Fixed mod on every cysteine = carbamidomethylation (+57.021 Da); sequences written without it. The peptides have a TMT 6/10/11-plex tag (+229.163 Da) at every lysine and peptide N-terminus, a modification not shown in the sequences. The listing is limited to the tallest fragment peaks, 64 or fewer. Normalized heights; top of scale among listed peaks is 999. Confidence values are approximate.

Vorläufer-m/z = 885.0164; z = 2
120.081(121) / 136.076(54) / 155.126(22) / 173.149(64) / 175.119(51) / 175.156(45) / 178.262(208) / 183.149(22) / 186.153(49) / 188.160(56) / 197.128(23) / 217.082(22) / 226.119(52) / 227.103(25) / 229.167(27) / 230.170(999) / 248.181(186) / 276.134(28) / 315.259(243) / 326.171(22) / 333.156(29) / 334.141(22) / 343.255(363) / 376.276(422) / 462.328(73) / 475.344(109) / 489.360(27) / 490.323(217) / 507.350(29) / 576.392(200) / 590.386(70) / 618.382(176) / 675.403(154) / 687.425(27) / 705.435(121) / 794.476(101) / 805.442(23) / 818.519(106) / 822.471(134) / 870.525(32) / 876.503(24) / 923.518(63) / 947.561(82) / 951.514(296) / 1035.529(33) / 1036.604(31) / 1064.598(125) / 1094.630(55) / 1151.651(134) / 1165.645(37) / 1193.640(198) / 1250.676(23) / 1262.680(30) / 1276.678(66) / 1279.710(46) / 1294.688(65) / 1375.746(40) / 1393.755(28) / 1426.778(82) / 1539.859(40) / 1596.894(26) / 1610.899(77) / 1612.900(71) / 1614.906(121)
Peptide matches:
1. LFQGFELETVK: 99%
Modified residues: only the fixed ones
Monoisotopic mass: 1768.0177 Da
Intensity explained: 79%
From protein: Asparagine synthetase [glutamine-hydrolyzing] (ASNS, P19891)
Position in protein: 222-232
Taxon: Cricetulus griseus
Ion assignments:
120.081 → imm. F
230.170 → cleaved tag
276.134 → FQ internal
315.259 → a1+
333.156 → FQG internal
334.141 → GFE internal
343.255 → b1+
376.276 → y1+
462.328 → a2+
475.344 → y2+
490.323 → b2+
576.392 → y3+
590.386 → a3+
618.382 → b3+
675.403 → b4+
687.425 → y4-H2O+
705.435 → y4+
794.476 → a5+
805.442 → b5-NH3+
818.519 → y5+
822.471 → b5+
876.503 → precursor-NH3++
923.518 → a6+
947.561 → y6+
951.514 → b6+
1036.604 → a7+
1064.598 → b7+
1094.630 → y7+
1151.651 → y8+
1165.645 → a8+
1193.640 → b8+
1262.680 → y9-NH3+
1276.678 → b9-H2O+
1279.710 → y9+
1294.688 → b9+
1375.746 → b10-H2O+
1393.755 → b10+
1426.778 → y10+

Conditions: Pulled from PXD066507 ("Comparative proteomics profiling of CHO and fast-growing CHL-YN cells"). The sample derives from Cricetulus griseus. Recorded for this sample: tmt channels: CHO-K1-IgG cells, CHL-YN-IgG cells, lung tissue (triplicates); fraction: 12. Proteins were digested with trypsin. The measurements used Orbitrap Fusion Lumos as the mass spectrometer and HCD for fragmentation.